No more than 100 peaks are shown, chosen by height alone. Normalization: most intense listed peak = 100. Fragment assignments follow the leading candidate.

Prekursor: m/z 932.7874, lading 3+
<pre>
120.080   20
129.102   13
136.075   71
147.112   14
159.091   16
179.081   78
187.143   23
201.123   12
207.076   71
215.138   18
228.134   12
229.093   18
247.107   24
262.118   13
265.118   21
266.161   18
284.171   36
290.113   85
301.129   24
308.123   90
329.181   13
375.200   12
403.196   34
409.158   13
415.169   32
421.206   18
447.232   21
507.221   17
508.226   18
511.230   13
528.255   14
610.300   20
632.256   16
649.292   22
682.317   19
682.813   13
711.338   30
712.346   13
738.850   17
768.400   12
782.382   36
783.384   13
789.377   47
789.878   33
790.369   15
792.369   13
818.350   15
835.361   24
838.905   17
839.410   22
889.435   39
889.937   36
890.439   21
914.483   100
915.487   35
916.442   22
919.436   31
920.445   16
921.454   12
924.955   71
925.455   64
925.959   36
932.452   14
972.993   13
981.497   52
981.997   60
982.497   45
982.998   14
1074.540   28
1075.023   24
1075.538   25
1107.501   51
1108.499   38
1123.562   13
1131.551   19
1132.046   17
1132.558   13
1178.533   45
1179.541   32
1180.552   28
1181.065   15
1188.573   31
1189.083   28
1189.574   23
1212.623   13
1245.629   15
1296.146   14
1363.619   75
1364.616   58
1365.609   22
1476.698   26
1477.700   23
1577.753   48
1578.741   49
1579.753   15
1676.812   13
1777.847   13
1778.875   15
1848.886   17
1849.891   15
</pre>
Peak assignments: 147.112 y1 +K, 284.171 y2 +H, 447.232 y3 +Y, 610.300 y4 +Y, 711.338 y5 +T, 782.382 y6 +A, 919.436 y7 +H, 1107.501 y9 +GM, 1178.533 y10 +A, 1363.619 y12 +GQ, 682.317 y12++, 1476.698 y13 +L, 738.850 y13++, 1577.753 y14 +T, 789.377 y14++, 1676.812 y15 +V, 838.905 y15++, 1777.847 y16 +T, 889.435 y16++, 1848.886 y17 +A, 924.955 y17++, 981.497 y18++ +L, 1074.540 y19++ +W, 1131.551 y20++ +N, 1188.573 y21++ +N, 207.076 b1 +[+43.0058]-Y, 308.123 b2 +T, 421.206 b3 +L, 649.292 b5 +NN, 835.361 b6 +W, 129.102 y1-H2O, 266.161 y2-H2O, 916.442 y17-NH3++, 972.993 y18-NH3++, 290.113 b2-H2O, 403.196 b3-H2O, 632.256 b5-NH3, 818.350 b6-NH3, 179.081 a1, 187.143 internal TL-CO, 201.123 internal TV, 215.138 internal TL, 228.134 internal LN, 229.093 internal NN, 247.107 internal TY-H2O, 265.118 internal TY, 301.129 internal NW, 329.181 internal TLN, 415.169 internal NNW, 528.255 internal LNNW, 136.075 Y immonium, 159.091 W immonium, 682.813 y12++ M+1, 712.346 y5 M+1, 783.384 y6 M+1, 789.878 y14++ M+1, 839.410 y15++ M+1, 889.937 y16++ M+1, 890.439 y16++ M+2, 920.445 y7 M+1, 921.454 y7 M+2, 925.455 y17++ M+1, 925.959 y17++ M+2, 981.997 y18++ M+1, 982.497 y18++ M+2, 982.998 y18++ M+3, 1108.499 y9 M+1, 1132.046 y20++ M+1, 1179.541 y10 M+1, 1180.552 y10 M+2, 1189.083 y21++ M+1, 1364.616 y12 M+1, 1365.609 y12 M+2, 1477.700 y13 M+1, 1849.891 y17 M+1
First choice: [+43.0058]-YTLNNWLATVTLGQAGMHATYYHK
Confidence: 99%
Chemical formula: C127H186N34O36S; Theoretical neutral mass: 2795.3490 Da; Intensity explained: 81%; Backbone bonds with an ion: 21 of 23; Protein's organism: Homo sapiens

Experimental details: Sample origin: Homo sapiens. Recorded for this sample: run type: fraction series; strain: HEK293; material: cells; dose: 1 mg peptide; fraction: 06. Cleaved with trypsin. The fragments were produced by HCD.